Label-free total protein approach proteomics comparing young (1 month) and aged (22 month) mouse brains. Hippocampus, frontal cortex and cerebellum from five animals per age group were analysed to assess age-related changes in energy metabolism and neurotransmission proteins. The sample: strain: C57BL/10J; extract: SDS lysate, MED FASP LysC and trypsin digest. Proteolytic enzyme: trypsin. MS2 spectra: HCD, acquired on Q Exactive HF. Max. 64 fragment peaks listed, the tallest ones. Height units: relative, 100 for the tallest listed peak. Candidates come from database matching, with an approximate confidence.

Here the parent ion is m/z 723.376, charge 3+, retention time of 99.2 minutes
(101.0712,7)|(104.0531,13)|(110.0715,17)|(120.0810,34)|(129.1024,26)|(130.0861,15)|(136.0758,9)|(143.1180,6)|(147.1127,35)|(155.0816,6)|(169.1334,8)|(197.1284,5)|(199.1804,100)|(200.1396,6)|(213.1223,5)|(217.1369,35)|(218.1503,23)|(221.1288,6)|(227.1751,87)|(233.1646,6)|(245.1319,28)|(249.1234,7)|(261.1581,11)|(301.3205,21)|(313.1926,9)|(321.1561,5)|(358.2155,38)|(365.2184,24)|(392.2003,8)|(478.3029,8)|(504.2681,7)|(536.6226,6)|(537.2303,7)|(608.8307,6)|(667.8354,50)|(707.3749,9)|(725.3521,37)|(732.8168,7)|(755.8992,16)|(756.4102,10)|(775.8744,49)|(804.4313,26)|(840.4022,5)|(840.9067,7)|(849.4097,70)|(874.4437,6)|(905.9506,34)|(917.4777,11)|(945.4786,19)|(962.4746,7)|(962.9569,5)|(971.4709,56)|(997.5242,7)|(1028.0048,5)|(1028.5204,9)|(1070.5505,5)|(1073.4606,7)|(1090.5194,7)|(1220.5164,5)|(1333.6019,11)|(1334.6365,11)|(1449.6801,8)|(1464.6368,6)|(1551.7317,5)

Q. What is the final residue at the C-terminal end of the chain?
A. Lysine, i.e. K.

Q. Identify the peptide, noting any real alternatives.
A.
1. IIMLFTDGGEERAQEIFAK (prob. 99%)

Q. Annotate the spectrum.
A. imm Q = 101.0712, imm M = 104.0531, imm F = 120.0810, y1-H2O = 129.1024, y1-NH3 = 130.0861, y1 = 147.1127, a2 = 199.1804, y2-H2O = 200.1396, IM-CO internal = 217.1369, y2 = 218.1503, FT-CO internal = 221.1288, b2 = 227.1751, LF-CO internal = 233.1646, IM internal = 245.1319, FT internal = 249.1234, LF internal = 261.1581, b3 = 358.2155, y3 = 365.2184, MLF internal = 392.2003, y4 = 478.3029, y12++ = 667.8354, y13++ = 725.3521, y14++ = 775.8744, y15-H2O++ = 840.4022, y15-H2O++ isotope = 840.9067, y15++ = 849.4097, y16++ = 905.9506, y17-H2O++ = 962.4746, y17-NH3++ = 962.9569, y17++ = 971.4709, y18++ = 1028.0048

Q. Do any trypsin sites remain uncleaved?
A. Yes, 1; the enzyme did not cut after R12.

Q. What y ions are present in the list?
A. y1, y2, y3, y4, y12, y13, y14, y15, y16, y17 and y18.

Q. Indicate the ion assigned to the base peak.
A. The m/z 199.1804 peak is a2, meaning the first 2 residues (II), charge 1+, minus CO.

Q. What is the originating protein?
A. Voltage-dependent calcium channel subunit alpha-2/delta-1 (Cacna2d1, O08532), residues 357 to 375.